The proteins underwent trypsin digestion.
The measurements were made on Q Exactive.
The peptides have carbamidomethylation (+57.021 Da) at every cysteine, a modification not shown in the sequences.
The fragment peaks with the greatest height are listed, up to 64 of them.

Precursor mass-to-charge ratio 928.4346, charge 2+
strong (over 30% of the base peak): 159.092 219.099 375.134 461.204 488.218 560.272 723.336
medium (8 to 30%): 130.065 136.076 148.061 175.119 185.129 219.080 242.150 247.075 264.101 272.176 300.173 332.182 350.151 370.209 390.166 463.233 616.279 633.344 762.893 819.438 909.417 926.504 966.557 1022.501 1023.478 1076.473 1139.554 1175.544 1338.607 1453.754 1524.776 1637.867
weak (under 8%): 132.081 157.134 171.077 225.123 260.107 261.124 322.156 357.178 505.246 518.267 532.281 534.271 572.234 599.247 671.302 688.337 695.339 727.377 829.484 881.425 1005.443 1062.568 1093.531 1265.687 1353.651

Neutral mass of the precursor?
1854.855 Da [(m/z − 1.00728) × 2].

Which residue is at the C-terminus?
E (glutamate).

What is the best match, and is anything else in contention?
DMQLQPYEAVYWLAE 0.99

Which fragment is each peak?
imm. Y at 136.076, y1 at 148.061, LA-CO internal at 157.134, imm. W at 159.092, LA internal at 185.129, a2 at 219.080, y2 at 219.099, QL internal at 242.150, b2 at 247.075, MQ internal at 260.107, PY internal at 261.124, WL-CO internal at 272.176, WL internal at 300.173, YW-CO internal at 322.156, y3 at 332.182, YW internal at 350.151, QLQ internal at 370.209, b3 at 375.134, PYE internal at 390.166, PYEA internal at 461.204, YWL internal at 463.233, b4 at 488.218, y4 at 518.267, YWLA internal at 534.271, PYEAV internal at 560.272, b5-NH3 at 599.247, b5 at 616.279, PYEAVY internal at 723.336, b8 at 1005.443, b9 at 1076.473, b10 at 1175.544, b11 at 1338.607
Likely also present: VSTDEESGQTIIAGMGELHLDVLVDR [z=3] - y1 at 175.119, y7 at 829.484, y11 at 1265.687, y13 at 1453.754, y14 at 1524.776, y15 at 1637.867